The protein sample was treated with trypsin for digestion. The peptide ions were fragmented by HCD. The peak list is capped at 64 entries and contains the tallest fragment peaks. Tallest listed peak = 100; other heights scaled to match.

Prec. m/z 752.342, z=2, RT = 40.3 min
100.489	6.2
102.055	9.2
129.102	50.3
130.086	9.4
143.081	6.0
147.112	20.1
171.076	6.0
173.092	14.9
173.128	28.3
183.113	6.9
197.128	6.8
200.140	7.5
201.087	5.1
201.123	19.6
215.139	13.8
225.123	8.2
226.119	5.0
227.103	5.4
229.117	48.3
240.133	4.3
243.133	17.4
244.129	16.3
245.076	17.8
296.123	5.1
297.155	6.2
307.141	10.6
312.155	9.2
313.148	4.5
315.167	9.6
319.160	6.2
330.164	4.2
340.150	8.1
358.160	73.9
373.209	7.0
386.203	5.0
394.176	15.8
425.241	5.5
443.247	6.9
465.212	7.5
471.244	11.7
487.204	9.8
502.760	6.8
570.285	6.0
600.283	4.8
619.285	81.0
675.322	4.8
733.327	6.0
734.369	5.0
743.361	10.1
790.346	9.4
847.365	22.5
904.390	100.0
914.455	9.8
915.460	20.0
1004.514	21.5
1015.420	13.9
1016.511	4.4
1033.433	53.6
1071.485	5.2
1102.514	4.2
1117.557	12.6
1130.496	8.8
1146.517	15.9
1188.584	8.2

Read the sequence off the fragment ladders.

Neutral mass 1502.669 Da (precursor m/z 752.342, 2+).

We read the y series from the C-terminus, starting from water plus a proton (19.018):
y1 147.112: +128.094 = K
y2 307.141: +160.029 = C(+57.02)
y3 394.176: +87.035 = S
y4 465.212: +71.036 = A
y6 619.285: +154.073 = a mass that would fit G + P
y7 733.327: +114.042 = N
y8 790.346: +57.019 = G
y9 847.365: +57.019 = G
y10 904.390: +57.025 = G
y11 1033.433: +129.043 = E
y12 1146.517: +113.084 = L/I
Difference between MH+ and the last y ion: 357.16 = an unresolved gap

b ladder (N-terminus first), start = proton (1.007):
b2 229.117: +228.110 = a mass that would fit D + L/I, or E + V, or M + P
b3 358.160: +129.043 = E
b4 471.244: +113.084 = L/I
b5 600.283: +129.039 = E

Putting the steps together: [gap 228.110]ELEGGGN[gap 154.073]ASC[Carbamidomethyl]K. This is not a full sequence. L is written for L/I.

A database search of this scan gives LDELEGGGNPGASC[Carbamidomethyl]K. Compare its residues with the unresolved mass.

228.110 Da is LD, whose residues add up to 228.111.
154.073 Da is PG, whose residues add up to 154.074.
Its calculated mass is 1502.667 Da, and the precursor gives 1502.669.

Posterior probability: 99%
Peak assignments:
- 147.11: y1
- 307.14: y2
- 394.18: y3
- 465.21: y4
- 619.29: y6
- 733.33: y7
- 790.35: y8
- 847.37: y9
- 904.39: y10
- 1033.43: y11
- 1146.52: y12
- 229.12: b2
- 358.16: b3
- 471.24: b4
- 600.28: b5
- 129.10: y1-H2O
- 130.09: y1-NH3
- 1015.42: y11-H2O
- 340.15: b3-H2O
- 201.12: a2
- 330.16: a3
- 443.25: a4
- 215.14: internal-EL-CO
- 225.12: internal-EL-H2O
- 226.12: internal-PGA
- 243.13: internal-EL
- 245.08: internal-DE
- 313.15: internal-PGAS
- 487.20: internal-DELE
- 102.06: immonium E